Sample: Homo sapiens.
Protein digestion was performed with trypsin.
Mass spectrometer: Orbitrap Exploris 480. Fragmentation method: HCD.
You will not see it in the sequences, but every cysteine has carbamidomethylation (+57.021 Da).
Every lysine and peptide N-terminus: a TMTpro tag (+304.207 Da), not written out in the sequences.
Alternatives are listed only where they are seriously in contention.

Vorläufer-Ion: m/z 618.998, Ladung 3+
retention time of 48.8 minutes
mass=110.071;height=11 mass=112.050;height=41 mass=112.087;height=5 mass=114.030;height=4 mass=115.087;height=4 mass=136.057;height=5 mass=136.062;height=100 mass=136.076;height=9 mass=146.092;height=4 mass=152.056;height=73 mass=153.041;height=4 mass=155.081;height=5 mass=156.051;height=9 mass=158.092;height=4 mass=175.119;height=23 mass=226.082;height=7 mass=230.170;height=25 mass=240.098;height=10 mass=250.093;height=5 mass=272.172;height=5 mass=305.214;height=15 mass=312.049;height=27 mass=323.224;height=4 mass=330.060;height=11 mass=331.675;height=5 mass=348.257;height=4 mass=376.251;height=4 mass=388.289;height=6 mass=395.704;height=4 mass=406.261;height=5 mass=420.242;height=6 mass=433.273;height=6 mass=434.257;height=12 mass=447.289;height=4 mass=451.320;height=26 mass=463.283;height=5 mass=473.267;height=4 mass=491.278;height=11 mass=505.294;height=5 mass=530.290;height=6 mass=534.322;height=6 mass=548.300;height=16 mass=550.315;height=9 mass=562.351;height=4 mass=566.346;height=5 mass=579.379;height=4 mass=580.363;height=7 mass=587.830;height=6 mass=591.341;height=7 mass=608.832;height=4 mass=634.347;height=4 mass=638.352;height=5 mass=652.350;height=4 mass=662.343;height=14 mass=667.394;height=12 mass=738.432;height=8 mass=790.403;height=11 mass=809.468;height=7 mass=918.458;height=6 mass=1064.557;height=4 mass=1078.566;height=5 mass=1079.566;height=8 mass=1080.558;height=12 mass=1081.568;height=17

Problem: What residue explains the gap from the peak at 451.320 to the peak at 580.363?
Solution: Observed 129.043, residue mass 129.043, matched to glutamate (E).

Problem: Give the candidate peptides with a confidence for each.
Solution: EGGNQQQAASEK
Confidence: secure

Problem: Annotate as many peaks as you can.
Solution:
- 305.21: whole tag
- 406.26: a_1
- 434.26: b_1
- 451.32: y_1
- 463.28: a_2
- 473.27: b_2-H2O
- 491.28: b_2
- 530.29: b_3-H2O
- 548.30: b_3
- 562.35: y_2-H2O
- 580.36: y_2
- 634.35: a_4
- 662.34: b_4
- 667.39: y_3
- 738.43: y_4
- 790.40: b_5
- 809.47: y_5
- 918.46: b_6

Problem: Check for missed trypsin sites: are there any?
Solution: No missed sites.